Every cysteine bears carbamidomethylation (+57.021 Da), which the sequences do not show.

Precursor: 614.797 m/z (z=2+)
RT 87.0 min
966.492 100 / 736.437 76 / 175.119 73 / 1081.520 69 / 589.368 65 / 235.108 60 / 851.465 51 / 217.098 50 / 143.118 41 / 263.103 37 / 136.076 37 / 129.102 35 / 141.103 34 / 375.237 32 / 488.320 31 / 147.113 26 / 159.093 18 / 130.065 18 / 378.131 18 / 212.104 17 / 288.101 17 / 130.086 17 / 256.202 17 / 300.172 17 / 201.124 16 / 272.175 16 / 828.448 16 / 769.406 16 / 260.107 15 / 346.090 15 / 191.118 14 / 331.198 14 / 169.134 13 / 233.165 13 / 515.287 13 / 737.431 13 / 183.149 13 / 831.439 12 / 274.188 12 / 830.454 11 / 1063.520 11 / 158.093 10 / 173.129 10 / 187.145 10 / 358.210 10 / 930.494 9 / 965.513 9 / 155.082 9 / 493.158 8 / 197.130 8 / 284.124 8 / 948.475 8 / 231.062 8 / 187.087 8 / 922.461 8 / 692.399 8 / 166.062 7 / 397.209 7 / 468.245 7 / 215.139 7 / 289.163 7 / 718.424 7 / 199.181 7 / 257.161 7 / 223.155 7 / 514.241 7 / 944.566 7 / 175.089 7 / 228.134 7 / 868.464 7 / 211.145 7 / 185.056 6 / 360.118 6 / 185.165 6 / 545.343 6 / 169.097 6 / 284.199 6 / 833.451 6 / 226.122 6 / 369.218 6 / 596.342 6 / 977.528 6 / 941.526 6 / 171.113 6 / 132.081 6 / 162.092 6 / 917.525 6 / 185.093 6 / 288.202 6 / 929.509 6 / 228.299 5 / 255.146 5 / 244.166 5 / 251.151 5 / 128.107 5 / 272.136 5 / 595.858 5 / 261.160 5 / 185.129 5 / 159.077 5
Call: FN[+0.9840]DDFTLTVR (99%)
Calculated monoisotopic mass: 1227.5772 Da; Intensity explained: 48%; Cleavages seen: 9 of 9; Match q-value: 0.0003; Protein: Apolipophorin protein (I, G1UIS8); Protein positions: 1701-1710; Precursor neutral mass: 1227.579 Da
Ion assignments:
  175.119 y1
  274.188 y2
  375.237 y3
  488.320 y4
  589.368 y5
  736.437 y6
  851.465 y7
  966.492 y8
  1081.520 y9
  263.103 b2
  378.131 b3
  493.158 b4
  158.093 y1-NH3
  257.161 y2-NH3
  358.210 y3-NH3
  718.424 y6-H2O
  833.451 y7-H2O
  948.475 y8-H2O
  360.118 b3-H2O
  235.108 a2
  173.129 TV-CO internal
  187.145 TL-CO internal
  197.130 TL-H2O internal
  201.124 TV internal
  215.139 TL internal
  231.062 N[+0.9840]D internal
  346.090 N[+0.9840]DD internal

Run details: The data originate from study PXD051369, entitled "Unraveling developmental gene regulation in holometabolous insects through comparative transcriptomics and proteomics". Biological source: Bombyx mori. Experimental condition: material: whole animal; time: pupa, day 3 post-pupation; stage: pupa. The peptides result from digestion with trypsin. The peptide ions were fragmented by HCD; the mass spectrometer was Orbitrap Exploris 480.